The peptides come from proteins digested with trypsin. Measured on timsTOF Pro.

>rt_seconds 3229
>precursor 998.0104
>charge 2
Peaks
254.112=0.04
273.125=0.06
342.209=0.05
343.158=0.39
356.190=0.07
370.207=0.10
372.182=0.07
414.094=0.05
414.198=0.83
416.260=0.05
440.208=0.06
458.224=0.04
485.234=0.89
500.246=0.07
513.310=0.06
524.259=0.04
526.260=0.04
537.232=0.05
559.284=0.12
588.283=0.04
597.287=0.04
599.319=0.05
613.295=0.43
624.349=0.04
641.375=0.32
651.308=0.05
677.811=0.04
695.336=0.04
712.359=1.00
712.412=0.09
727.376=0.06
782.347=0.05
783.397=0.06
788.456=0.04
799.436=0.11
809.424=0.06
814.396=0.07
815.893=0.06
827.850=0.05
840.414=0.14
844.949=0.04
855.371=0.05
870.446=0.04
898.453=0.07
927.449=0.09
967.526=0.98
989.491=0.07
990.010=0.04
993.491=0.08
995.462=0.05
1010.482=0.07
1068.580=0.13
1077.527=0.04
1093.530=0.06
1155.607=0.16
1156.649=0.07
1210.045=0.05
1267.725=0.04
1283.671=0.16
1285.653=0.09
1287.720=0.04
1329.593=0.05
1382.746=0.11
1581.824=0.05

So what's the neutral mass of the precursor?
Neutral mass = 2 × (m/z − 1.00728) = 1994.006 Da.

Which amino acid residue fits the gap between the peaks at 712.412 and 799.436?
Difference 87.024, in line with serine (S) (residue mass 87.032).

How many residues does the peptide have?
20 residues.

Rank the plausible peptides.
(ac)-ASAAAAQVQSTPASAPQLQR
Estimated probability: 0.99

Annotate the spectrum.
{"y3": 416.26, "y5": 641.38, "y6": 712.41, "y7": 799.44, "y9": 967.53, "y10": 1068.58, "y11": 1155.61, "y12": 1283.67, "y13": 1382.75, "y15": 1581.82, "b4": 343.16, "b5": 414.20, "b6": 485.23, "b7": 613.30, "b8": 712.36, "b9": 840.41, "b10": 927.45, "y5-NH3": 624.35, "b3-H2O": 254.11, "b8-NH3": 695.34, "b11-H2O": 1010.48, "p-NH3++": 989.49, "internal QVQ": 356.19, "internal QLQ": 370.21}